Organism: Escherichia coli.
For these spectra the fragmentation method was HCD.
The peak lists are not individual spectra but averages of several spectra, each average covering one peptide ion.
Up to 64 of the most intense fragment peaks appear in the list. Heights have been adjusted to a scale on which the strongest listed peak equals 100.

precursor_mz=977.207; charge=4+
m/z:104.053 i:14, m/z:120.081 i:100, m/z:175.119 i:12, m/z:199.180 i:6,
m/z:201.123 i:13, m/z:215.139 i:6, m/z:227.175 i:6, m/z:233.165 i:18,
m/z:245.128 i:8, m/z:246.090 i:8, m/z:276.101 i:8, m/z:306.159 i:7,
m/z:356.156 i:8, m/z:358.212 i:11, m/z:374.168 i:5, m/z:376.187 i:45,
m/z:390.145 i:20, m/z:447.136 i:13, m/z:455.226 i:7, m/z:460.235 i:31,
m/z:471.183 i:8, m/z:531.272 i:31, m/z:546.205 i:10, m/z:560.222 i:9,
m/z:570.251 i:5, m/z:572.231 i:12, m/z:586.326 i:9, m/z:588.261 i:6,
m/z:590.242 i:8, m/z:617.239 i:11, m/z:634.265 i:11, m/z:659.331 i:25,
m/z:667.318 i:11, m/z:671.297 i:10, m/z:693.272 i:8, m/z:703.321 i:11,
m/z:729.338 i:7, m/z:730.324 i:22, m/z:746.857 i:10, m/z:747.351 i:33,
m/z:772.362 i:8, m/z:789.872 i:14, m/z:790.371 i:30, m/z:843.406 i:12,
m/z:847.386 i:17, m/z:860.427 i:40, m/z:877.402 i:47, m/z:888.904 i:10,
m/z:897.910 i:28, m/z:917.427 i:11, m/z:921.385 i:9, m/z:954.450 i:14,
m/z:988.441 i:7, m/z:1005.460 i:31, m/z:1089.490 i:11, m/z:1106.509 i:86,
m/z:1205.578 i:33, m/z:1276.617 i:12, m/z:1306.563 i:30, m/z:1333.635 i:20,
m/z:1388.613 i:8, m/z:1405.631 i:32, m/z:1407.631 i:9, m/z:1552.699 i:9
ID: SGMNPFLLDSEDVFIDLLTDSGTGAVTQSMQAAMMRG
Confidence: 60%
Could also be: n/a
Ions assigned:
104.053,imm M
120.081,imm F
276.101,b(3)
358.212,int PFL
374.168,y(7)-NH3++
376.187,int FID
390.145,b(4)
447.136,int DSED
586.326,int PFLLD
617.239,b(6)-NH3
634.265,b(6)
729.338,b(7)-H2O
730.324,b(7)-NH3
747.351,b(7)
843.406,b(8)-NH3
860.427,b(8)
1306.563,b(12)
1388.613,b(13)-NH3
1405.631,b(13)
1552.699,b(14)